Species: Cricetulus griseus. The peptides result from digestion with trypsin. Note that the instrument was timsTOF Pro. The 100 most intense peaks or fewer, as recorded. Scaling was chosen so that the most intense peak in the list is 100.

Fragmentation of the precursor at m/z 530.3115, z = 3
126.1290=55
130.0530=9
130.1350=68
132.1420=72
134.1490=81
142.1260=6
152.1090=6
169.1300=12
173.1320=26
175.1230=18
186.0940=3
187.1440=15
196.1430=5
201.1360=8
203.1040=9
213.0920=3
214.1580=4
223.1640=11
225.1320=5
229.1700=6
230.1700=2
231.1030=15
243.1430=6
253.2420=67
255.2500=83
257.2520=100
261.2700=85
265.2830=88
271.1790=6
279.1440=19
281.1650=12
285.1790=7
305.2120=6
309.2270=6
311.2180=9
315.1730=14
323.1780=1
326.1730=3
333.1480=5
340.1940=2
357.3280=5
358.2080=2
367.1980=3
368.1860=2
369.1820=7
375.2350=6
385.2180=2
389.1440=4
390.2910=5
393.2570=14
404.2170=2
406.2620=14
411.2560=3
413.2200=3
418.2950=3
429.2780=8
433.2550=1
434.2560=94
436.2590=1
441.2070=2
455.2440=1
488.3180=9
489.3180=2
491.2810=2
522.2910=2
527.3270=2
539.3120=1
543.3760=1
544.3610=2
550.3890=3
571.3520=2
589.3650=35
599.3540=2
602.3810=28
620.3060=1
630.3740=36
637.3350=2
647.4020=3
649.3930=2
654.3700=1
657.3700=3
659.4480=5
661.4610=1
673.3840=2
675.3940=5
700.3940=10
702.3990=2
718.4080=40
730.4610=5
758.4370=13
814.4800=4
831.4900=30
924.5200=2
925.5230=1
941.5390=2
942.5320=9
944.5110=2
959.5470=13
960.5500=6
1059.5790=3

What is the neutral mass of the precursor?
That works out to 1587.913 Da: (m/z − 1.00728) × 3.

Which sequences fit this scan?
[+304.2071]-EPVQLETLSIR [confident, 99%]

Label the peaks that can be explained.
126.1290 tag reporter, 130.1350 tag reporter, 132.1420 tag reporter, 134.1490 tag reporter, 271.1790 y2-NH3, 305.2120 cleaved tag, 358.2080 y3-NH3, 375.2350 y3, 406.2620 a1, 434.2560 b1, 488.3180 y4, 489.3180 y4 M+1, 571.3520 y5-H2O, 589.3650 y5, 602.3810 a3, 630.3740 b3, 700.3940 y6-H2O, 718.4080 y6, 758.4370 b4, 831.4900 y7, 941.5390 y8-H2O, 942.5320 y8-NH3, 959.5470 y8, 960.5500 y8 M+1

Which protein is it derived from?
Small nuclear ribonucleoprotein Sm D1 (Snrpd1, A0A8C2MQG7), residues 55 to 65.

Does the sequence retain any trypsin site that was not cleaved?
There are none.